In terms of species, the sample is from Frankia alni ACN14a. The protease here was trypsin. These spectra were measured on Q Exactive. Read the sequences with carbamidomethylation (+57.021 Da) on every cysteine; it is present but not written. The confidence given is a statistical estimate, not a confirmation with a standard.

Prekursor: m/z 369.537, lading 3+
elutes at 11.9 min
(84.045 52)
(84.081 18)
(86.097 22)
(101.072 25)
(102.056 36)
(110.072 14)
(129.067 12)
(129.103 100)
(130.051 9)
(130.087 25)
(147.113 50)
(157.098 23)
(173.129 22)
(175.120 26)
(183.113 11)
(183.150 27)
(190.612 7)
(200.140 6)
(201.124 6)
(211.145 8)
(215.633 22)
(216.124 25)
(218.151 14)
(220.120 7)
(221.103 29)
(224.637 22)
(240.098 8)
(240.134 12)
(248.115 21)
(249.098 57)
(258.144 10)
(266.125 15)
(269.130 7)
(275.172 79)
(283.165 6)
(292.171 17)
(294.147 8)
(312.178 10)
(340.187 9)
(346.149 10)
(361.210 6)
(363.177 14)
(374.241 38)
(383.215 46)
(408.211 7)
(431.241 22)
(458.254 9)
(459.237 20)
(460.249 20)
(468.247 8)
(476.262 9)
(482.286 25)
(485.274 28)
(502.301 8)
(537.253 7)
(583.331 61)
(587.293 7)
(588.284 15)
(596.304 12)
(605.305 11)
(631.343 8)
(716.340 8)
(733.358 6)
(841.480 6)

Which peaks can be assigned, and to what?
84.045: E-H2O immonium | 84.081: K-NH3 immonium | 86.097: L/I immonium | 101.072: a1 | 102.056: E immonium | 110.072: H immonium | 129.067: internal GA | 129.103: y1-H2O | 130.087: y1-NH3 | 147.113: y1 | 157.098: internal VG | 183.150: internal PI-CO | 200.140: y2-H2O | 201.124: y2-NH3 | 211.145: internal PI | 218.151: y2 | 248.115: b2-H2O | 249.098: b2-NH3 | 258.144: y3-NH3 | 266.125: b2 | 275.172: y3 | 294.147: b5-H2O^2 | 340.187: internal PIE | 346.149: b3-NH3 | 363.177: b3 | 374.241: y4 | 408.211: b7-NH3^2 | 458.254: b4-H2O | 459.237: b4-NH3 | 468.247: internal PIEQ | 476.262: b4 | 485.274: y5-NH3 | 502.301: y5 | 587.293: b5-H2O | 588.284: b5-NH3 | 605.305: b5 | 631.343: y6 | 716.340: b6-NH3 | 733.358: b6 | 841.480: y8

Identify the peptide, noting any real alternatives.
QHPIEQVGAK (99%)

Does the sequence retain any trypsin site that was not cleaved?
Zero missed sites.

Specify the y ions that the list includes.
y1, y2, y3, y4, y5, y6 and y8.

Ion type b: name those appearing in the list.
b2, b3, b4, b5 and b6.

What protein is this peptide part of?
Ketol-acid reductoisomerase (NADP(+)) (ilvC, Q0RDI8), residues 311 to 320.